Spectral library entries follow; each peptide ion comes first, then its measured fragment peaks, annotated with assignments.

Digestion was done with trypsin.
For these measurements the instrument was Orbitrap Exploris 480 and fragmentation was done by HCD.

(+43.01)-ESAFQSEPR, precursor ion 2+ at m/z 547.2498
931.43 2 | 921.45 79 y8 | 913.45 5 | 903.44 5 y8-H2O | 834.42 30 y7 |
814.38 6 | 763.38 100 y6 | 746.35 4 y6-NH3 | 745.37 3 y6-H2O | 728.34 6 |
616.31 81 y5 | 599.28 20 y5-NH3 | 598.30 11 y5-H2O | 581.27 2 | 538.75 2 |
525.76 4 | 488.25 62 y4 | 478.20 2 b4 | 470.24 2 y4-H2O | 434.21 2 internal-SAFQ |
401.22 7 y3 | 383.21 2 y3-H2O | 382.19 5 y6 2+ | 373.68 5 y6-NH3 2+ | 373.19 3 y6-H2O 2+ |
366.18 2 | 363.17 2 internal-FQS | 331.13 21 b3 | 313.12 49 b3-H2O | 308.66 3 y5 2+ |
306.15 3 internal-SAF | 303.13 4 a3 | 299.65 4 y5-H2O 2+ | 296.09 2 | 295.11 2 |
288.14 4 internal-SAF-H2O | 285.12 13 | 276.14 11 internal-FQ | 272.17 93 y2 | 270.11 4 |
260.09 28 b2 | 255.15 22 y2-NH3 | 252.10 3 | 242.11 2 | 242.08 68 b2-H2O |
225.05 4 | 224.10 4 | 224.07 2 | 219.11 3 internal-AF | 217.08 3 internal-SE |
216.10 2 internal-QS | 199.07 9 internal-SE-H2O | 191.12 9 internal-AF-CO | 189.09 2 internal-SE-CO | 181.07 3 |
181.06 4 | 175.12 9 y1 | 173.06 69 b1 | 165.10 6 | 159.08 4 internal-SA |
153.08 2 | 145.06 37 a1 | 131.08 6 internal-SA-CO | 120.08 55 immonium F
Assignment confidence: 90%